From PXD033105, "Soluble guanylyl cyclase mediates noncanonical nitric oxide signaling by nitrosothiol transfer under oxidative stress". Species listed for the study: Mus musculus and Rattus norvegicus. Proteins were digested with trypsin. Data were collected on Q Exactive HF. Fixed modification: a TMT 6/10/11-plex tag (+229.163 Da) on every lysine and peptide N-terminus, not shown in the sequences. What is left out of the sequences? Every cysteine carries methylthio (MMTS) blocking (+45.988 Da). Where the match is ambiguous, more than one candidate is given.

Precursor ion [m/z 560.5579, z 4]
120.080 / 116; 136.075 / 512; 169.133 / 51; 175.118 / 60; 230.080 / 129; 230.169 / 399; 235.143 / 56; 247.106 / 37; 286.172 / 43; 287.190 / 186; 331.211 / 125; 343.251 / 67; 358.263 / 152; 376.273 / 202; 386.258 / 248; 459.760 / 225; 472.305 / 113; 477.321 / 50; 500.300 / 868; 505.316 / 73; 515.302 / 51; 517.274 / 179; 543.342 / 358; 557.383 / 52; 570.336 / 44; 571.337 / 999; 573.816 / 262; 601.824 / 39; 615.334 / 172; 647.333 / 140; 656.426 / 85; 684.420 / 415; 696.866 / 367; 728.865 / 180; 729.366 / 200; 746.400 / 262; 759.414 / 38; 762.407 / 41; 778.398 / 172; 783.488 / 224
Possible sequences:
1. GVNAIVYM(ox)IDAADREK	firm, 99%
Modified residues: oxidation on M8; Molecular formula: C92[13C]8H165N23[15N]2O30S; Calculated mass: 2238.2084 Da; Share of listed intensity explained: 90%; Bonds covered: 13 of 15; Protein: ADP-ribosylation factor-like protein 8B (Arl8b, Q9CQW2); Taxon: Mus musculus
Peak identities: 571.337 (b4), 500.300 (b3), 136.075 (imm(Y)), 684.420 (b5), 230.169 (intact tag), 696.866 (y10-CH4SO 2+), 543.342 (a4), 573.816 (y8 2+), 746.400 (y11-CH4SO 2+), 386.258 (b2), 459.760 (y6 2+), 783.488 (b6), 376.273 (y1), 729.366 (y10 2+ isotope), 287.190 (b1), 728.865 (y10 2+), 517.274 (y7 2+), 778.398 (y11 2+), 615.334 (y9-CH4SO 2+), 358.263 (a2), 647.333 (y9 2+), 331.211 (y3 2+), 472.305 (a3), 656.426 (a5), 505.316 (y2), 759.414 (y4-NH3)